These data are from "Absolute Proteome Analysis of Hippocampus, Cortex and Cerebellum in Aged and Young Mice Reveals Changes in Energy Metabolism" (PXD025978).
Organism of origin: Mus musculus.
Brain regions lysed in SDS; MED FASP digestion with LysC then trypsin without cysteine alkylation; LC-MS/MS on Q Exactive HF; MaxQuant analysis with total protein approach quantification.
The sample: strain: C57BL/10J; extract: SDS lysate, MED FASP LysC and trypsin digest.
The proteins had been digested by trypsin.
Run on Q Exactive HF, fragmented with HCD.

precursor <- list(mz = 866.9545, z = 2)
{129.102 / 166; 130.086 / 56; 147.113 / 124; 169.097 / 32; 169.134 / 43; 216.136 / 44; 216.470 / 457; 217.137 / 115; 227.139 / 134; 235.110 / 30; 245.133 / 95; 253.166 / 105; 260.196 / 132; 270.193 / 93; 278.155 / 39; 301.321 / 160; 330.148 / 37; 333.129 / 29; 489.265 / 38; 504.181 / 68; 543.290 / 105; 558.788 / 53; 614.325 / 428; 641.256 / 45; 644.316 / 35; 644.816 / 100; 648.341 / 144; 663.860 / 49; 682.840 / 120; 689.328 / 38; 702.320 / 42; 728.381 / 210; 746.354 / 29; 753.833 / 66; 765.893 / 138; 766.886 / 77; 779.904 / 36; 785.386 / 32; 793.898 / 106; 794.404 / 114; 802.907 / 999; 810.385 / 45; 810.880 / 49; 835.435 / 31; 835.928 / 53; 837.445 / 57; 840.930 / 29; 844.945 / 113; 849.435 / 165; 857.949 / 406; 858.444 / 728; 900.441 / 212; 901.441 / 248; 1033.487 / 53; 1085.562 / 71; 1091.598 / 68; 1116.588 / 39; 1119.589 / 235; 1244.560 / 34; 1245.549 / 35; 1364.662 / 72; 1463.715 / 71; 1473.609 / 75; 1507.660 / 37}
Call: LRGTADVTRDLQEMK
Certainty: 0.90
PTMs: none; Chemical formula: C71H125N23O25S; Explained intensity: 46%; Bonds covered: 6 of 14; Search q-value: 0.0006; Protein's organism: Mus musculus; Order not fixed by the main ion series: L1-R2, G3-D6, V7-D10, L11-Q12
Ions assigned: {"147.11": "y1", "278.16": "y2", "648.34": "y5", "1119.59": "y9", "1463.72": "y13", "270.19": "b2", "614.33": "b6", "1085.56": "b10", "543.29": "b10(2+)", "663.86": "b12(2+)", "728.38": "b13(2+)", "793.90": "b14(2+)", "129.10": "y1-H2O", "130.09": "y1-NH3", "901.44": "y7-H2O", "644.32": "y11-H2O(2+)", "644.82": "y11-NH3(2+)", "253.17": "b2-NH3", "785.39": "b14-NH3(2+)", "857.95": "parent-H2O(2+)", "858.44": "parent-NH3(2+)", "794.40": "b14(2+) isotope"}